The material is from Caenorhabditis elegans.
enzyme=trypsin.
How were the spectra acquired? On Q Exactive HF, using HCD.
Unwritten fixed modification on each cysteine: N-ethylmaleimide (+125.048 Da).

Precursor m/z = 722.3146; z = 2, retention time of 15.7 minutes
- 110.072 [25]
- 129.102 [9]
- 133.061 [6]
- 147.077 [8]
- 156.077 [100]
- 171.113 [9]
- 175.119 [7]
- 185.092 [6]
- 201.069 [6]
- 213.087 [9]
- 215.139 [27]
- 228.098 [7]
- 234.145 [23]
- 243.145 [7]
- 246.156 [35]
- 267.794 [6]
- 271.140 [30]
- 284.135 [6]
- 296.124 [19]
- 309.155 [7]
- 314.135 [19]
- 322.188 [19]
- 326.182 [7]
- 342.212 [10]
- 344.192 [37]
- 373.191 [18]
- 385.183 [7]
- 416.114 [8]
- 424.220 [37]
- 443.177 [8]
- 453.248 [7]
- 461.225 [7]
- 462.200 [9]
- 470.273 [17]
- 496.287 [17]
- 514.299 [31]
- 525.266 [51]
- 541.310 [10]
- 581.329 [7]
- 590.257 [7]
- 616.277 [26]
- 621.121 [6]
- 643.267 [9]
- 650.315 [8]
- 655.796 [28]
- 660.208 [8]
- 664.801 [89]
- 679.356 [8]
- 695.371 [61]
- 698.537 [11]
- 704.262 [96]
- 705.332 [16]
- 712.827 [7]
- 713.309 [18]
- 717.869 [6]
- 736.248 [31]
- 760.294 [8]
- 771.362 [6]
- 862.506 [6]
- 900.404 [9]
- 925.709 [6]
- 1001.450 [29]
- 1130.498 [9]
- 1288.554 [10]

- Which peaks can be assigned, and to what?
  - 156.077: y1 +H
- 284.135: y3 +GA
- 385.183: y4 +T
- 643.267: y6 +EE
- 771.362: y7 +K
- 900.404: y8 +E
- 1001.450: y9 +T
- 1130.498: y10 +E
- 616.277: y11 2+ +T
- 664.801: y12 2+ +P
- 213.087: b2 +DP
- 314.135: b3 +T
- 443.177: b4 +E
- 1288.554: b12
- 655.796: y12-H2O 2+
- 296.124: b3-H2O
- 185.092: a2
- 713.309: parent-H2O 2+
- 110.072: H immonium

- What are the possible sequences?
  * DPTETEKEETGAH (0.99)

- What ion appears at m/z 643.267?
  For m/z 643.267, the assignment is y6: the last 6 residues (EETGAH), charge 1+.

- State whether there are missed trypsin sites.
  1 (after K7).

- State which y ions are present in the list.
  y1, y3, y4, y6, y7, y8, y9, y10, y11 and y12.